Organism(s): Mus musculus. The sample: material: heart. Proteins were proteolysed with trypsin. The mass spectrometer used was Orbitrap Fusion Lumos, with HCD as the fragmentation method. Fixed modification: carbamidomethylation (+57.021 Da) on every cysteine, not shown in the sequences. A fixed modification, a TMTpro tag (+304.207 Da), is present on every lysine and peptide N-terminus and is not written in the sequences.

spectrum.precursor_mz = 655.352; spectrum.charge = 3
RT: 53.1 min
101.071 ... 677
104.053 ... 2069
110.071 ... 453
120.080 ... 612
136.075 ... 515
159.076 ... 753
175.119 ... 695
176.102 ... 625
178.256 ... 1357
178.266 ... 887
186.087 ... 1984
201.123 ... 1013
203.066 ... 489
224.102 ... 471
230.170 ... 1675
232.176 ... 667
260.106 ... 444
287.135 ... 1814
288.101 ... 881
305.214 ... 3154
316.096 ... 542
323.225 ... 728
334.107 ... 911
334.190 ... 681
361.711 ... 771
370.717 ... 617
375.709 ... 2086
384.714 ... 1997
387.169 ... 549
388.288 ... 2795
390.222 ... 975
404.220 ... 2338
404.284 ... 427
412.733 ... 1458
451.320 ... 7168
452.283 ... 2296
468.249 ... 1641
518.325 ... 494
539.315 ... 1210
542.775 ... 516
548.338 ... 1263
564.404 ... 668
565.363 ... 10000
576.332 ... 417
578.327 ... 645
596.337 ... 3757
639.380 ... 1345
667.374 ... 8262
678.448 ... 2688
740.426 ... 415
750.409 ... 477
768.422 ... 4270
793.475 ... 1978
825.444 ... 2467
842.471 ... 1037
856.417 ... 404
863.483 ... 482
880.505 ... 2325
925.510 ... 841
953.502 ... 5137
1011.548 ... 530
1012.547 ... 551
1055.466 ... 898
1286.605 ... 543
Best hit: FSGATGQMSDLNK
Probability: 0.99
Lower-ranked matches: none
Mods: only the fixed ones; Formula: C72[13C]14H140N18[15N]4O27S; Calculated mass: 1963.0330 Da; Bond coverage: 12 of 12; Protein: Phosphatidylinositol 4-kinase alpha (Pi4ka, E9Q3L2); Protein's organism: Mus musculus; Observed mass: 1963.034 Da
Marked peaks:
| m/z | ion |
|---|---|
| 101.071 | Q immonium |
| 104.053 | M immonium |
| 120.080 | F immonium |
| 159.076 | TG internal |
| 186.087 | GQ internal |
| 203.066 | SD internal |
| 260.106 | QM internal |
| 287.135 | TGQ internal |
| 305.214 | whole tag |
| 316.096 | MSD-H2O internal |
| 334.107 | MSD internal |
| 451.320 | y1 |
| 452.283 | b1 |
| 539.315 | b2 |
| 548.338 | y2-NH3 |
| 565.363 | y2 |
| 578.327 | b3-H2O |
| 596.337 | b3 |
| 639.380 | a4 |
| 667.374 | b4 |
| 678.448 | y3 |
| 740.426 | a5 |
| 750.409 | b5-H2O |
| 768.422 | b5 |
| 793.475 | y4 |
| 825.444 | b6 |
| 863.483 | y5-NH3 |
| 880.505 | y5 |
| 925.510 | a7 |
| 953.502 | b7 |
| 1011.548 | y6 |
| 1012.547 | y6 13C |
| 1286.605 | b10 |